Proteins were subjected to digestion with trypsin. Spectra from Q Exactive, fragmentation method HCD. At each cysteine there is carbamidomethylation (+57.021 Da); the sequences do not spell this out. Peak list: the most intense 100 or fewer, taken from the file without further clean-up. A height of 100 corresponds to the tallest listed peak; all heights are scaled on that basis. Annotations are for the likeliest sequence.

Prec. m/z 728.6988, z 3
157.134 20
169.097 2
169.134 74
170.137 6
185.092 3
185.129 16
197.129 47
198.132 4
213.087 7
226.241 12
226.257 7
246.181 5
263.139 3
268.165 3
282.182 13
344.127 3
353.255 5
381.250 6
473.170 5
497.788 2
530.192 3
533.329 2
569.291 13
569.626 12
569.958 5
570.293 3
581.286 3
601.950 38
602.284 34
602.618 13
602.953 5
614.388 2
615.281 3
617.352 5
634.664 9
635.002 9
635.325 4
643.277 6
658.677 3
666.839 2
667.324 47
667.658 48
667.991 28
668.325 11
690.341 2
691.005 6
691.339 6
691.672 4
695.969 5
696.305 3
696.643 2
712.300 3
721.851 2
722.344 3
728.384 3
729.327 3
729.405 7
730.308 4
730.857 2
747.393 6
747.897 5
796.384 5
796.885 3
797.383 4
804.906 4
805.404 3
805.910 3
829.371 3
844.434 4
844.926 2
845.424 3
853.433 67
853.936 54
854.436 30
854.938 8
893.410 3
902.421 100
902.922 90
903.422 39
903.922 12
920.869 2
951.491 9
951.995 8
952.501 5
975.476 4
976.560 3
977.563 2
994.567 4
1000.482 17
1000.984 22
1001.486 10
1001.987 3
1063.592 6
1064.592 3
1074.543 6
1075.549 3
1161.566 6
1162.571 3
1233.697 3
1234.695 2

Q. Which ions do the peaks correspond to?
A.
* 246.181 = y2 +VK
* 533.329 = y5 +STV
* 994.567 = y9
* 497.788 = y9^2
* 1161.566 = y10 +S[+79.9663]
* 581.286 = y10^2
* 730.857 = y13^2 +EGI
* 796.384 = y14^2 +M
* 902.421 = y16^2 +PD
* 1000.482 = y18^2 +PV
* 667.324 = y18^3
* 691.005 = y19^3 +A
* 185.129 = b2 +LA
* 282.182 = b3 +P
* 381.250 = b4 +V
* 614.388 = y6-H2O
* 976.560 = y9-H2O
* 1063.592 = y10-H3PO4
* 1233.697 = y12-H3PO4
* 617.352 = y12-H3PO4^2
* 721.851 = y13-H2O^2
* 722.344 = y13-NH3^2
* 747.393 = y14-H3PO4^2
* 804.906 = y15-H3PO4^2
* 853.433 = y16-H3PO4^2
* 893.410 = y16-H2O^2
* 951.491 = y18-H3PO4^2
* 157.134 = a2
* 353.255 = a4
* 169.097 = int. AP
* 169.134 = int. PV-CO
* 185.092 = int. PD-CO
* 197.129 = int. PV
* 213.087 = int. PD
* 268.165 = int. APV
* 344.127 = int. PDM
* 473.170 = int. PDME
* 530.192 = int. PDMEG
* 643.277 = int. PDMEGI
* 170.137 = int. PV-CO 13C
* 198.132 = int. PV 13C
* 667.658 = y18^3 13C
* 667.991 = y18^3 13C2
* 668.325 = y18^3 13C3
* 691.339 = y19^3 13C
* 691.672 = y19^3 13C2
* 747.897 = y14-H3PO4^2 13C
* 796.885 = y14^2 13C
* 797.383 = y14^2 13C2
* 805.404 = y15-H3PO4^2 13C
* 805.910 = y15-H3PO4^2 13C2
* 853.936 = y16-H3PO4^2 13C
* 854.436 = y16-H3PO4^2 13C2
* 854.938 = y16-H3PO4^2 13C3
* 902.922 = y16^2 13C
* 903.422 = y16^2 13C2
* 903.922 = y16^2 13C3
* 951.995 = y18-H3PO4^2 13C
* 952.501 = y18-H3PO4^2 13C2
* 977.563 = y9-H2O 13C
* 1000.984 = y18^2 13C
* 1001.486 = y18^2 13C2
* 1001.987 = y18^2 13C3
* 1064.592 = y10-H3PO4 13C
* 1162.571 = y10 13C
* 1234.695 = y12-H3PO4 13C

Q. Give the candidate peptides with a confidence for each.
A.
- LAPVPDMEGIS[+79.9663]PQHVSTVVK [0.99]